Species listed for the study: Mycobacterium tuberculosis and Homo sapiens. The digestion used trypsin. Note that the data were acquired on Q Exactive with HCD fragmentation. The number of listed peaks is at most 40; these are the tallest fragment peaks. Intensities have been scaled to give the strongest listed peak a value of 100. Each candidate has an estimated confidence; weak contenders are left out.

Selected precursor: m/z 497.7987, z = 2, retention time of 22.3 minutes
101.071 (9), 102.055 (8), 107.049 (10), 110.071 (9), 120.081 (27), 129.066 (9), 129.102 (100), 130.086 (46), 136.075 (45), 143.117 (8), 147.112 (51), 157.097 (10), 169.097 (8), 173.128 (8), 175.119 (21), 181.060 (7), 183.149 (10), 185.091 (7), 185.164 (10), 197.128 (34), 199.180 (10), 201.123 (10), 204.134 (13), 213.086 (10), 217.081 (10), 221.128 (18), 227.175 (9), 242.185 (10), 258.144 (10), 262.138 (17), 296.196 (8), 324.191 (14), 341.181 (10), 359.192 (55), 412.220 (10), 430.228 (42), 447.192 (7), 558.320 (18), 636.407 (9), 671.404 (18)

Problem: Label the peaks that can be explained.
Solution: 147.112 y1+, 262.138 y2+, 359.192 y3+, 430.228 y4+, 558.320 y5+, 671.404 y6+, 324.191 b3+, 636.407 b6+, 129.102 y1-H2O+, 130.086 y1-NH3+, 341.181 y3-H2O+, 412.220 y4-H2O+, 197.128 a2+, 296.196 a3+, 169.097 AP internal, 185.091 PD-CO internal, 213.086 PD internal, 242.185 LK internal, 101.071 immonium Q

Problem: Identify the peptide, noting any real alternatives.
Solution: [Gln->pyro-Glu]-QLVLKAPDK
P(correct): 99%
Other candidates: none in contention

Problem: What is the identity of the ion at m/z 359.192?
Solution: At m/z 359.192 the ion is y3+, which denotes the last 3 residues (PDK), charge 1+.

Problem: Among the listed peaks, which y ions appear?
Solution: y1, y2, y3, y4, y5 and y6.

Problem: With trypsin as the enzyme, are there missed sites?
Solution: The sequence shows 1: after K5.

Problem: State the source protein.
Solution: Alpha-1-antichymotrypsin (SERPINA3, P01011, Homo sapiens), residues 63 to 71.